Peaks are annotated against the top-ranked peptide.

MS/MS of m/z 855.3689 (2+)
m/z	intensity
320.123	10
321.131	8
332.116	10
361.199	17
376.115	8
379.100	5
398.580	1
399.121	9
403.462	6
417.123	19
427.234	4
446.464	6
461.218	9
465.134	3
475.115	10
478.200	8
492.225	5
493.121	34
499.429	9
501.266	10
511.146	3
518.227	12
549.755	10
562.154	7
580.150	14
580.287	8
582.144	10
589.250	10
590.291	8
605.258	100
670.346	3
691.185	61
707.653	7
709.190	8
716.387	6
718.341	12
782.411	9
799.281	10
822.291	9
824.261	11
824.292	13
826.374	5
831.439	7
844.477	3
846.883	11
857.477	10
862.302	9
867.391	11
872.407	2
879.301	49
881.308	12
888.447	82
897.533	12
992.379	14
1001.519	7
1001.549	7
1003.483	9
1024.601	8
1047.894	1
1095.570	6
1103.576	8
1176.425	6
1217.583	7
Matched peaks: b4-H2O (475.12) | b4 (493.12) | y9 2+ (501.27) | b5-H2O (562.15) | b5 (580.15) | y5 (605.26) | b6-H2O (691.19) | b6 (709.19) | y6 (718.34) | b7 (822.29) | y7 (831.44) | b8 (879.30) | y8 (888.45) | b9 (992.38) | y9 (1001.55) | y11 (1217.58)
Best candidate: C(+39.99)MSMSELGIINDSNR
Posterior probability: 0.60
Measured neutral mass: 1708.723 Da

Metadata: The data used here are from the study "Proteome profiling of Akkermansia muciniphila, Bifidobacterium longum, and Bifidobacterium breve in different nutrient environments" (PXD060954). The analysed material came from Akkermansia muciniphila ATCC BAA-835. Proteolytic enzyme: trypsin. Data were collected on timsTOF Pro.